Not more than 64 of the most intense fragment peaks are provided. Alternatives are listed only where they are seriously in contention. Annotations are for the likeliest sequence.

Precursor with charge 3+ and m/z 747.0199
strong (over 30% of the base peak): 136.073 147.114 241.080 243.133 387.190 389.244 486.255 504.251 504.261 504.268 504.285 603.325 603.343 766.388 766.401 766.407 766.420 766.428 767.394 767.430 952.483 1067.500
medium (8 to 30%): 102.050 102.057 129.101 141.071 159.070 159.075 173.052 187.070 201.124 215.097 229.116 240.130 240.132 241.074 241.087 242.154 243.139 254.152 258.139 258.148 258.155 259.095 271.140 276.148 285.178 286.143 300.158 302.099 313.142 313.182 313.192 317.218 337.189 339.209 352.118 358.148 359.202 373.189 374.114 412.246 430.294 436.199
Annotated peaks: 147.114: y1, 389.244: y3, 504.268: y4, 603.343: y5, 766.401: y6, 952.483: y8, 1067.500: y9, 187.070: b2, 300.158: b3, 387.190: b4, 258.148: y2-H2O, 486.255: y4-H2O, 767.394: b8-H2O, 159.075: a2, 286.143: int. ADV, 302.099: int. EDG, 102.057: E immonium, 136.073: Y immonium
Ranking:
* GELSADVLEEEDGEYVDLEK (confidence 0.90)
Modified residues: none
Chemical formula: C95H147N21O41
Monoisotopic mass: 2238.0063 Da
Precursor mass error: +14.1 ppm
Share of listed intensity explained: 40%
Backbone bonds with an ion: 10 of 19
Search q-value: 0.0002
Observed mass: 2238.038 Da

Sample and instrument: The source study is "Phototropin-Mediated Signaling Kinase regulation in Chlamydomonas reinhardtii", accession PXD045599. The sample derives from Chlamydomonas reinhardtii. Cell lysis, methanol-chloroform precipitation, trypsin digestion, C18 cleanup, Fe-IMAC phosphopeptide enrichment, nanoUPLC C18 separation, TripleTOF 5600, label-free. Proteolysis was carried out with trypsin. Spectrometer: TripleTOF 5600.